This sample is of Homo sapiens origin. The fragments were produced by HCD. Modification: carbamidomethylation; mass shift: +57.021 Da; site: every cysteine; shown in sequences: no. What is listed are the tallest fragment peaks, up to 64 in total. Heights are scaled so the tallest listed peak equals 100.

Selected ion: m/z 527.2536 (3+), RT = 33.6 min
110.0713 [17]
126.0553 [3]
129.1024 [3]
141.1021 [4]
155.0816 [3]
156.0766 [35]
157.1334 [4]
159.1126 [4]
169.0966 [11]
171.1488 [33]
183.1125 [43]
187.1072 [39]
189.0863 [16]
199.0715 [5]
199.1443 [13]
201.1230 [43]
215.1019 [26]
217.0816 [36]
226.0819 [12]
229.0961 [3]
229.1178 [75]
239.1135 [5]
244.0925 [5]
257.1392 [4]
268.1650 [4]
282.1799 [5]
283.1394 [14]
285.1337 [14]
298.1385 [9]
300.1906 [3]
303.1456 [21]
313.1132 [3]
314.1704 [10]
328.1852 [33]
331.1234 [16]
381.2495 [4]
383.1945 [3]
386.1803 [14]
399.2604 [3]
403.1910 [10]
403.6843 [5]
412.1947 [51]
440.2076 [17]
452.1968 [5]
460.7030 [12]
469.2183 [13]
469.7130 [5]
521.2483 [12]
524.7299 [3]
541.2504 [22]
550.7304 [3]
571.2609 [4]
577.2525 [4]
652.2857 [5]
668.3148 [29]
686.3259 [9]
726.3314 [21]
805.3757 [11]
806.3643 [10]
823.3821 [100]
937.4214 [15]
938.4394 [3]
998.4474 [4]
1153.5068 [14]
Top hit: IDVVSENPGQTHFH
Probability: 0.99
Modified residues: none
Elemental formula: C69H102N20O23
Theoretical neutral mass: 1578.7427 Da
Matched intensity: 87%
Bond coverage: 10 of 13
Protein: F-box/LRR-repeat protein 3 (FBXL3, Q9UKT7)
Location: 257-270
Taxon: Homo sapiens
Observed mass: 1578.739 Da
Order not fixed by the main ion series: I1-D2, S5-E6, G9-Q10
Ions assigned:
156.0766 → y1
303.1456 → y2
440.2076 → y3
541.2504 → y4
726.3314 → y6
823.3821 → y7
412.1947 → y7^2
937.4214 → y8
469.2183 → y8^2
1153.5068 → y10
577.2525 → y10^2
229.1178 → b2
328.1852 → b3
285.1337 → y2-H2O
652.2857 → y5-NH3
805.3757 → y7-H2O
806.3643 → y7-NH3
403.1910 → y7-H2O^2
403.6843 → y7-NH3^2
460.7030 → y8-NH3^2
524.7299 → y9-H2O^2
201.1230 → a2
300.1906 → a3
521.2483 → p-H2O^3
155.0816 → internal PG
159.1126 → internal VS-CO
169.0966 → internal VS-H2O
171.1488 → internal VV-CO
187.1072 → internal VS
189.0863 → internal SE-CO
199.0715 → internal SE-H2O
199.1443 → internal VV
215.1019 → internal DV
217.0816 → internal SE
226.0819 → internal EN-H2O
239.1135 → internal TH
244.0925 → internal EN
283.1394 → internal PGQ
313.1132 → internal SEN-H2O
314.1704 → internal DVV
331.1234 → internal SEN
386.1803 → internal THF
668.3148 → internal PGQTHF
110.0713 → Imm-H